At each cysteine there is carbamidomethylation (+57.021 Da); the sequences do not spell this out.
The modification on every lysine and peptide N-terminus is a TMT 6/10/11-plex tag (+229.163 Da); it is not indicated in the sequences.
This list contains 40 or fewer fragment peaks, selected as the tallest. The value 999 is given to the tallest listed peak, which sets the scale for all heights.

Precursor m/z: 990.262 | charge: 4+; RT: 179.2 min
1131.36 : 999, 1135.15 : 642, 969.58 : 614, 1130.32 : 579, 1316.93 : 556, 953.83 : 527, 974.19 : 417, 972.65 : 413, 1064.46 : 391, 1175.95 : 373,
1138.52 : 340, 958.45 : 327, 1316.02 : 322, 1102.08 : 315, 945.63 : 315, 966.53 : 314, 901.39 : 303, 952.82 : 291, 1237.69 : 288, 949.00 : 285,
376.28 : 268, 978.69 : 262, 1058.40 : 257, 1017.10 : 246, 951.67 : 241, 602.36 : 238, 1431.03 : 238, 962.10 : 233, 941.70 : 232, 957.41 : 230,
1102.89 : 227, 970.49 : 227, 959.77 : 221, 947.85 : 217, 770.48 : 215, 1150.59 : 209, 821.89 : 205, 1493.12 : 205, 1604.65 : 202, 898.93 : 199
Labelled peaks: y(1)+ at 376.28 | y(6)+ at 945.63 | y(3)-NH3+ at 602.36 | b(7)-H2O+ at 969.58 | y(7)+ or b(8)+ at 1058.40 | b(27)-H2O++ or b(27)-NH3++ at 1604.65 | b(7)-H2O+ iso1 at 970.49
Interpretation: ILGDFLVAVNEYQEAMDQYSIALSLDPNDQK
Estimated probability: 0.30
Not ruled out: WSGPLSLQEVDEQPQHPLHVT[Formyl]YAGAAVDELGK [0.10]
The evidence is split between these peptides.
Neutral mass: 3957.019 Da

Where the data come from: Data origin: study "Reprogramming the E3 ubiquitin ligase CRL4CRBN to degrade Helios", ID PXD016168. Organism(s): Homo sapiens. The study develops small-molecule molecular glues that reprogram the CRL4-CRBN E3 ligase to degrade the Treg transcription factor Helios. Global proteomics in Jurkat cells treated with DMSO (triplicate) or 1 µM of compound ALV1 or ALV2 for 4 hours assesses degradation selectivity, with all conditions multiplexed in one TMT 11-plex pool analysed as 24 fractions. Urea lysis, reduction/alkylation, methanol/chloroform precipitation, LysC/trypsin digestion, TMT 11-plex labelling, high-pH reversed-phase fractionation into 24 pooled fractions; nanoLC 190 min gradient on Orbitrap Fusion Lumos. Digestion enzyme: trypsin. Acquisition: CID on Orbitrap Fusion Lumos. Fragment masses are of low resolution, good to about 0.5 m/z.